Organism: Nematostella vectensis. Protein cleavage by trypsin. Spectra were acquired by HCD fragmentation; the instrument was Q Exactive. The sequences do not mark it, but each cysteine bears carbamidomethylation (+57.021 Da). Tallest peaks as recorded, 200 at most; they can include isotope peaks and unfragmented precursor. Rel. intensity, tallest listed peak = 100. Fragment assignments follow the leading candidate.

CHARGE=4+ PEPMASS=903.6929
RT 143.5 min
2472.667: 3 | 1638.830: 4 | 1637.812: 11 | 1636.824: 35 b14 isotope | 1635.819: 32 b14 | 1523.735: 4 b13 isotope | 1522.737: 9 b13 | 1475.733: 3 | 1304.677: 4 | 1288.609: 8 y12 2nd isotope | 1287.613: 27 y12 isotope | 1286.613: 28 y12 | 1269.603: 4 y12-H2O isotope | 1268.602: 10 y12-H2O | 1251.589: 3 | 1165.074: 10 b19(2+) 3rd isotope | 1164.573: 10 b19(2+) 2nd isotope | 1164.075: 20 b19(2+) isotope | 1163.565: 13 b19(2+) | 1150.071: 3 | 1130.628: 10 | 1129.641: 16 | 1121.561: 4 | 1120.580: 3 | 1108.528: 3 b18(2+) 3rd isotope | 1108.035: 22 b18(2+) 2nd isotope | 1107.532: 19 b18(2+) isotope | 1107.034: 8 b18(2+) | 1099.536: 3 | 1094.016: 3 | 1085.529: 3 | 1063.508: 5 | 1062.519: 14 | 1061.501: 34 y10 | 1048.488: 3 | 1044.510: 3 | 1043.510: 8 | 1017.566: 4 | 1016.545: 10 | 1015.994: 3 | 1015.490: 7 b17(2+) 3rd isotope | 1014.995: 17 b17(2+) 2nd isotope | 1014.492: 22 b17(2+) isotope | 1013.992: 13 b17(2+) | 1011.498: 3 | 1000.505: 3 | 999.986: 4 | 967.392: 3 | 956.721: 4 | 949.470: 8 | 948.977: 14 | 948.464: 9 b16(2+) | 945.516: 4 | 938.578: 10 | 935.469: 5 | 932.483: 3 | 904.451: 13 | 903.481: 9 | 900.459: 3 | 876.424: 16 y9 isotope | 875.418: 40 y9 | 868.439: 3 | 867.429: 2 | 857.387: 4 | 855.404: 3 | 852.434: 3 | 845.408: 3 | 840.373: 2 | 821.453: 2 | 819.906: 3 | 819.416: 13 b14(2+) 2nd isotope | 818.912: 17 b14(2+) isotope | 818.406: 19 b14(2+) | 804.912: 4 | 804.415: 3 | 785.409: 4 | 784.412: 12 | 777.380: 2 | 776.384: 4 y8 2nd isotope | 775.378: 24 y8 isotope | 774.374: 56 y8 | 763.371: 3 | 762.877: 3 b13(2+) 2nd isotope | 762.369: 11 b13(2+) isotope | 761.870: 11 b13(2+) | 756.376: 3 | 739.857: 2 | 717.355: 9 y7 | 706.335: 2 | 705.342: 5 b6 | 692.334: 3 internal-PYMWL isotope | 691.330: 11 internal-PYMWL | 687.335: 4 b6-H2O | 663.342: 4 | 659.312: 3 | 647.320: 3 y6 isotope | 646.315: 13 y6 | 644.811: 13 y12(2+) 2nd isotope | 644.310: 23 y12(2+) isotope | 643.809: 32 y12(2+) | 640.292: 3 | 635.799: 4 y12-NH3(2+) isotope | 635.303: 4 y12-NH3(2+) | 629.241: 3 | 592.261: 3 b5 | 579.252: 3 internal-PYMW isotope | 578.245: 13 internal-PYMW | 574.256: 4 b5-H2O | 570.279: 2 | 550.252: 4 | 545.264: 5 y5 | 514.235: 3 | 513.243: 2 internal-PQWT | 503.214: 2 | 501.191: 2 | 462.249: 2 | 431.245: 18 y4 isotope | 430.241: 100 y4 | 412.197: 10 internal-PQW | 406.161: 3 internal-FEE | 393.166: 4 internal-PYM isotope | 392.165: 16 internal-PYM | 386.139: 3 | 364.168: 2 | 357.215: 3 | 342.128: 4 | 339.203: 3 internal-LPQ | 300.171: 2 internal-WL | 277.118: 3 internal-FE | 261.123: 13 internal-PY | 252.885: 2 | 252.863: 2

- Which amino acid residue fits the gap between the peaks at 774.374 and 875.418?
  The residue matching the gap of 101.044 is threonine (T), residue mass 101.048.

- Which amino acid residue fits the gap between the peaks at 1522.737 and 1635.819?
  The match is leucine or isoleucine (L/I): gap 113.082, residue mass 113.084.

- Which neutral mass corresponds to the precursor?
  In daltons, 3610.742, from (m/z − 1.00728) × 4.

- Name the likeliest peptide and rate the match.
  #1 SVFEELFPGHHELIPYMWLPQWTGATDPSAR (prob. 99%)